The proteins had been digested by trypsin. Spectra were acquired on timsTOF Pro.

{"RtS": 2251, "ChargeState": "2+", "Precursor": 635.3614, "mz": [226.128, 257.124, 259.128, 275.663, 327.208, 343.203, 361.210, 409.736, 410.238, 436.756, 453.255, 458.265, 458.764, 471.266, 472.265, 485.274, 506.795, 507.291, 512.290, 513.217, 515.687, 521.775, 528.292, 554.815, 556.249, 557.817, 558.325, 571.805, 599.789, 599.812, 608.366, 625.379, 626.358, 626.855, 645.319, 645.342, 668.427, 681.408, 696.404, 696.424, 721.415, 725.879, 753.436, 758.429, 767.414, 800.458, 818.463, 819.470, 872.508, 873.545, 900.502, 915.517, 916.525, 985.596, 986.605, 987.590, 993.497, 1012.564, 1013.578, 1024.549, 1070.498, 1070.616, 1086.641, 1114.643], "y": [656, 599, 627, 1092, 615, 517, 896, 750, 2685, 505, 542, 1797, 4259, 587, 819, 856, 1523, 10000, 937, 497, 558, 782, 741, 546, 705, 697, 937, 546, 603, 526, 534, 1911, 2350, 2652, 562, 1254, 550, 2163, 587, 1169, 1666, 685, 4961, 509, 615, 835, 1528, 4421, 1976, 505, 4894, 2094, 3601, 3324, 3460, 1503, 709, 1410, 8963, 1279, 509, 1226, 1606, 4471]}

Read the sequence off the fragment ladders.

A precursor at m/z 635.3614 with charge 2+ means a neutral mass of 1268.708 Da.

Stepping through the y ions from the C-terminus, beginning from water plus a proton (19.018):
y2 257.124: +238.106 = a mass that would fit H + T
y? 645.342: +388.218 = an unresolved gap
y? 758.429: +113.087 = L/I
Taking the last y ion from MH+ leaves 511.29 = an unresolved gap

From a start of one proton (1.007), the b ions read from the N-terminal end:
b? 512.290: +511.283 = an unresolved gap
b? 625.379: +113.089 = L/I
b? 696.424: +71.045 = A
b? 753.436: +57.012 = G
b? 900.502: +147.066 = F
b? 1013.578: +113.076 = L/I
b? 1114.643: +101.065 = T
MH+ minus water minus the last b ion: 137.06 = H

Together the steps give <gap 511.283>LAGFLTH, with each open stretch written as its mass. Mass does not tell L from I, so L stands for either.

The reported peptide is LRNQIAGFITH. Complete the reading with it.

511.283 = LRNQ (calculated 511.287)
The whole peptide comes to 1268.699 Da, against 1268.708 measured.

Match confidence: firm
Peak annotations: 257.124 -> y2, 507.291 -> b9^2, 512.290 -> b4, 557.817 -> b10^2, 625.379 -> b5, 626.358 -> prec-H2O^2, 626.855 -> prec-NH3^2, 645.342 -> y6, 696.424 -> b6, 753.436 -> b7, 758.429 -> y7, 872.508 -> a8, 900.502 -> b8, 985.596 -> a9, 986.605 -> a9 iso1, 1013.578 -> b9, 1086.641 -> a10, 1114.643 -> b10